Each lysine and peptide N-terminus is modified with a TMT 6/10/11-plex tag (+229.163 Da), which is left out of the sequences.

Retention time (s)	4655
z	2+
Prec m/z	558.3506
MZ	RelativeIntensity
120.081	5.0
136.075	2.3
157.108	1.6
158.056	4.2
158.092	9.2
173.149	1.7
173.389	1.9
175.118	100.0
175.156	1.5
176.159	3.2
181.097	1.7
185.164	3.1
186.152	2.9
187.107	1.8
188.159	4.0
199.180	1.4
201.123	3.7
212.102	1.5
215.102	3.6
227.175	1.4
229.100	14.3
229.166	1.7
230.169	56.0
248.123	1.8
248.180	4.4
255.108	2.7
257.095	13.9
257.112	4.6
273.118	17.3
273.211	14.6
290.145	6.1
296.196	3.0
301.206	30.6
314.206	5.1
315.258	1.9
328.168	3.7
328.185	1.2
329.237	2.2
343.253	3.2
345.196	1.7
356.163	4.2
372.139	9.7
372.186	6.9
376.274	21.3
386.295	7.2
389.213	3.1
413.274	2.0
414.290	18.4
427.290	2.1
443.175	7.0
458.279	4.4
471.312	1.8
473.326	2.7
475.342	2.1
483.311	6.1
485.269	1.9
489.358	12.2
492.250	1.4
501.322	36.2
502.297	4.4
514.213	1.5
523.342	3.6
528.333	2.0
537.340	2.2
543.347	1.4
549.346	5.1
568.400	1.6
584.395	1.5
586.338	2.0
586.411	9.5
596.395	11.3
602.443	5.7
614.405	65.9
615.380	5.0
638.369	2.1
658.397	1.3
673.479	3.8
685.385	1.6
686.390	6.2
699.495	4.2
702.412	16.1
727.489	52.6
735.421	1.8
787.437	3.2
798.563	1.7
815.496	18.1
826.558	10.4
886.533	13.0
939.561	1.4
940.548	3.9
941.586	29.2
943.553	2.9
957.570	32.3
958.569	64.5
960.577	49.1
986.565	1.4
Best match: AISLLVDR [99%]
Calculated mass: 1114.6913 Da; Matched intensity: 62%; Bond coverage: 7 of 7; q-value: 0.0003
Peak assignments: 175.118 [y1] | 290.145 [y2] | 389.213 [y3] | 502.297 [y4] | 615.380 [y5] | 702.412 [y6] | 815.496 [y7] | 301.206 [b1] | 414.290 [b2] | 501.322 [b3] | 614.405 [b4] | 727.489 [b5] | 826.558 [b6] | 941.586 [b7] | 157.108 [y1-H2O] | 158.092 [y1-NH3] | 273.118 [y2-NH3] | 372.186 [y3-NH3] | 485.269 [y4-NH3] | 685.385 [y6-NH3] | 483.311 [b3-H2O] | 596.395 [b4-H2O] | 273.211 [a1] | 386.295 [a2] | 473.326 [a3] | 586.411 [a4] | 699.495 [a5] | 798.563 [a6] | 549.346 [precursor-H2O^2] | 187.107 [internal-VD-CO] | 199.180 [internal-LL-CO] | 201.123 [internal-IS] | 215.102 [internal-VD] | 227.175 [internal-LL] | 296.196 [internal-ISL-H2O] | 314.206 [internal-ISL] | 328.185 [internal-LVD] | 413.274 [internal-SLLV] | 427.290 [internal-ISLL] | 230.169 [whole tag]

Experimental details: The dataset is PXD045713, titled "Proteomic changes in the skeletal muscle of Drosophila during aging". Sample: Drosophila melanogaster. The sample: run type: fraction series; strain: w1118; material: thorax (skeletal muscle), male; mixed conditions: age 1 week and 8 weeks; fraction: 4. The proteins had been digested by trypsin. Peptides were fragmented with HCD and the spectra were recorded on Orbitrap Fusion.